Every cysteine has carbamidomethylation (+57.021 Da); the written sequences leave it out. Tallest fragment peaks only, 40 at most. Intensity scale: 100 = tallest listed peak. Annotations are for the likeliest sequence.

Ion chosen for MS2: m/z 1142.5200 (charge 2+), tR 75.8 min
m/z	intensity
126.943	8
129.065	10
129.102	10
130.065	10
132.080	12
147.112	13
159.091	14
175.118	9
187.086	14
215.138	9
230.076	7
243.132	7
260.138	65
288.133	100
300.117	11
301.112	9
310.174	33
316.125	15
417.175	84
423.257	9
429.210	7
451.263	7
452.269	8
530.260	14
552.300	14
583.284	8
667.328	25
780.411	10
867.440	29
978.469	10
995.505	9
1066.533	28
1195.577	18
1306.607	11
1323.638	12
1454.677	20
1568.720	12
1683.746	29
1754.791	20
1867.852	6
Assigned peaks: 147.11 = y1+ +K; 310.17 = y2+ +Y; 423.26 = y3+ +I; 552.30 = y4+ +E; 667.33 = y5+ +D; 780.41 = y6+ +I; 867.44 = y7+ +S; 995.51 = y8+ +Q; 1066.53 = y9+ +A; 1195.58 = y10+ +E; 1323.64 = y11+ +Q; 1454.68 = y12+ +M; 1568.72 = y13+ +N; 1683.75 = y14+ +N[+0.9840]; 1754.79 = y15+ +A; 1867.85 = y16+ +L; 288.13 = b2+ +TW; 417.18 = b3+ +E; 530.26 = b4+ +L; 129.10 = y1-H2O+; 978.47 = y8-NH3+; 1306.61 = y11-NH3+; 583.28 = b5-H2O+; 260.14 = a2+; 215.14 = internal EL-CO; 230.08 = internal N[+0.9840]N; 243.13 = internal EL; 301.11 = internal AN[+0.9840]N; 316.13 = internal WE; 429.21 = internal WEL; 159.09 = imm(W)
Top hit: TWELAN[+0.9840]NMQEAQSIDEIYK
Estimated probability: 95%
Modifications: deamidation on N6
Elemental formula: C99H150N24O36S
Calculated mass: 2283.0365 Da
Backbone bonds with an ion: 17 of 18
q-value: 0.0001
From protein: COP9 signalosome complex subunit 5 (Cops5, O35864)
Organism: Mus musculus
Stretches of unproven order: T1-W2

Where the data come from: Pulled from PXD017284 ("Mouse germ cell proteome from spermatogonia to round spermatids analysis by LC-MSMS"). The sample comes from Mus musculus. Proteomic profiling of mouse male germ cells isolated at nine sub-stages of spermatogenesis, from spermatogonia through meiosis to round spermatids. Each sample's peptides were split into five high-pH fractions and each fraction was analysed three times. Conditions of this sample: material: male germ cells; fraction: fraction 1. Peptides were produced with trypsin as the protease. Fragment spectra were generated by HCD and measured on Q Exactive HF.